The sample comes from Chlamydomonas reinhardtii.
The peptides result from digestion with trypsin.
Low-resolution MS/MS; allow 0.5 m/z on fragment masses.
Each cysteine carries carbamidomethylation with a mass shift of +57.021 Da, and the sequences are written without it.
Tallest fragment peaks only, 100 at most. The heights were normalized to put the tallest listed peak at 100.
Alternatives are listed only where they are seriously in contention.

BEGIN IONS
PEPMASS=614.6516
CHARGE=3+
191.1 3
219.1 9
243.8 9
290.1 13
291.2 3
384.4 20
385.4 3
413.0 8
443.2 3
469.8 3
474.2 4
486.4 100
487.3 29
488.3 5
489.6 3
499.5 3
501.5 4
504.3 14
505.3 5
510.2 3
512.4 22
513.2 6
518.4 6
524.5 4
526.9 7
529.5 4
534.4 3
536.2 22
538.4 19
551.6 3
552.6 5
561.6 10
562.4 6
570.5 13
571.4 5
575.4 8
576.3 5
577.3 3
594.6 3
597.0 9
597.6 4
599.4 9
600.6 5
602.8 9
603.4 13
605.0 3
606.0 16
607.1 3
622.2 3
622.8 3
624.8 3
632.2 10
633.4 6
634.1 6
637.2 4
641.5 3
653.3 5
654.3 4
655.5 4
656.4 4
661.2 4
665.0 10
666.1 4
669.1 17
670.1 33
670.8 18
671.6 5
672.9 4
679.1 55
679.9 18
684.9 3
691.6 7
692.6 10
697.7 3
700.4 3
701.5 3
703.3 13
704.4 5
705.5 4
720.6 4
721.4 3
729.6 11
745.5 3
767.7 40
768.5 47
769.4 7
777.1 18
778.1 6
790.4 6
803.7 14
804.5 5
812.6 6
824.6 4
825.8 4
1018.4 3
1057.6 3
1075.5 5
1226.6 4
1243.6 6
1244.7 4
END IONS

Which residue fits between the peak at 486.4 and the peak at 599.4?
Delta = 113.0; match: leucine or isoleucine (L/I) (residue mass 113.1).

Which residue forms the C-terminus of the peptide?
Arginine (R)

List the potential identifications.
FAAPSSAASGGNGPAIPTIR
Conf.: 0.99

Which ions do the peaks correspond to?
486.4 y4+ | 243.8 y4++ | 599.4 y5+ +I | 767.7 y7+ +PA | 384.4 y7++ | 824.6 y8+ +G | 526.9 y11++ +GGN | 570.5 y12++ +S | 606.0 y13++ +A | 641.5 y14++ +A | 684.9 y15++ +S | 777.1 y17++ +PS | 812.6 y18++ +A | 219.1 b2+ +FA | 290.1 b3+ +A | 474.2 b5+ +PS | 632.2 b7+ +SA | 703.3 b8+ +A | 790.4 b9+ +S | 1018.4 b12+ +GGN | 1075.5 b13+ +G | 538.4 b13++ | 1243.6 b15+ +PA | 679.1 b16++ +I | 597.0 y13-H2O++ | 670.1 b16-H2O++ | 191.1 a2+ | 487.3 y4+ 13C | 600.6 y5+ 13C | 704.4 b8+ 13C | 1244.7 b15+ 13C